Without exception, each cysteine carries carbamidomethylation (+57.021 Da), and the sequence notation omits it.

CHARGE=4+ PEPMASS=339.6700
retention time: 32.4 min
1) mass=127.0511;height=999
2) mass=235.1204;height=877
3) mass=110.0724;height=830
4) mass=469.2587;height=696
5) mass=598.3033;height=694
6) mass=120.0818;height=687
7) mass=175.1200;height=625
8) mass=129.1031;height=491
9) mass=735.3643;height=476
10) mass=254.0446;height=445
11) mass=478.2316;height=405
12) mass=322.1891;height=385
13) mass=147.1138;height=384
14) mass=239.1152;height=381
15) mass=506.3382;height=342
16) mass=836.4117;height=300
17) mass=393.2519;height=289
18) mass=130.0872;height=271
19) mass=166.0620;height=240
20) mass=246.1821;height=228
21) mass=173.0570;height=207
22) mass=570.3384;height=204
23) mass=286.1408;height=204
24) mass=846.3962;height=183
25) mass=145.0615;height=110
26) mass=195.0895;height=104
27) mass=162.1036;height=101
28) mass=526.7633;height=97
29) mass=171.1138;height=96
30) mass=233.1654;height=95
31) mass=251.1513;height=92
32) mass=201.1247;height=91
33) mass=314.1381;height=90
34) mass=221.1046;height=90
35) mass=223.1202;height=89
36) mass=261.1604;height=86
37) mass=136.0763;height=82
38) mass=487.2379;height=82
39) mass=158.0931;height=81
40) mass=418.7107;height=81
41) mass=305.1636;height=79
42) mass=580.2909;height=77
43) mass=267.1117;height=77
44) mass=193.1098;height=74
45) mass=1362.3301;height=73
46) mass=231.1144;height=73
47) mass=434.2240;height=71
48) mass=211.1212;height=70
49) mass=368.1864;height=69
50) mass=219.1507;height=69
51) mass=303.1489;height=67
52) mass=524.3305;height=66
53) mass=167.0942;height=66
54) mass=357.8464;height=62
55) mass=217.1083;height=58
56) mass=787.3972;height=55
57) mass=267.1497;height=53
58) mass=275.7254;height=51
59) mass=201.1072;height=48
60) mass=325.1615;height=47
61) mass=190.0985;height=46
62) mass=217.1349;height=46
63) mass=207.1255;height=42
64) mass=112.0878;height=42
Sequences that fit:
* IGDPHTHEFFR: 0.99
Formula: C62H86N18O17
Precursor mass error: +6.7 ppm
Cleavages seen: 9 of 10
Species: Homo sapiens
Precursor neutral mass: 1354.651 Da
Order not shown by the fragments: I1-G2
Fragment ions:
- 175.1200: y1
- 322.1891: y2
- 469.2587: y3
- 598.3033: y4
- 735.3643: y5
- 368.1864: y5 2+
- 836.4117: y6
- 418.7107: y6 2+
- 487.2379: y7 2+
- 325.1615: y7 3+
- 171.1138: b2
- 286.1408: b3
- 158.0931: y1-NH3
- 305.1636: y2-NH3
- 580.2909: y4-H2O
- 478.2316: y7-H2O 2+
- 526.7633: y8-H2O 2+
- 145.0615: internal GD-CO
- 173.0570: internal GD
- 207.1255: internal PH-CO
- 211.1212: internal HT-CO
- 221.1046: internal HT-H2O
- 235.1204: internal PH
- 239.1152: internal HT
- 267.1117: internal HE
- 110.0724: imm. H
- 112.0878: imm. R-NH3
- 120.0818: imm. F

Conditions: The sample was sourced from Homo sapiens. Digestion protease: trypsin. Ions fragmented via HCD.